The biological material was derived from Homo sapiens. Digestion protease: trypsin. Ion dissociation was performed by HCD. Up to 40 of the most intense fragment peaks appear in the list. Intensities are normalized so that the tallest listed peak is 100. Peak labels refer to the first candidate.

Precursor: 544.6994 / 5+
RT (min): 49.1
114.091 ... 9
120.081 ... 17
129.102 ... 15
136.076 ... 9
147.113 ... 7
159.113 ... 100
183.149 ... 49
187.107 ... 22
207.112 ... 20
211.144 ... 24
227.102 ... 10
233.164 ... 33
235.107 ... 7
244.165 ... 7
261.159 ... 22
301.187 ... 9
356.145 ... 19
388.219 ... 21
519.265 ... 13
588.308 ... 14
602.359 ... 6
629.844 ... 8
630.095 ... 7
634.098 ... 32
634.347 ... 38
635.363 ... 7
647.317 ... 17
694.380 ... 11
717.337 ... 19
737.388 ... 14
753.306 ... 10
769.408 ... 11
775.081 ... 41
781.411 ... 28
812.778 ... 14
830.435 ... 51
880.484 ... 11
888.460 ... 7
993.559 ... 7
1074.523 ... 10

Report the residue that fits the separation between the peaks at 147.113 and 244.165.
The gap comes to 97.052. The residue that fits is proline (P), residue mass 97.053.

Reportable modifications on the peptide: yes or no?
Negative.

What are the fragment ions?
129.102  y1-H2O
147.113  y1
159.113  a2
187.107  b2
244.165  y2
301.187  y3
388.219  y4
647.317  y6
737.388  y19+++
775.081  y20+++
812.778  y21+++
888.460  y8
1074.523  y10

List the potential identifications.
SVPIISHSRWLLKQGELQQMSGPK
Est. probability: 99%

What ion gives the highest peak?
m/z 159.113 is labelled a2, which refers to the first 2 residues (SV), charge 1+, minus CO.

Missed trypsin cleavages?
Cleavage was missed after R9 and K13, for a total of 2.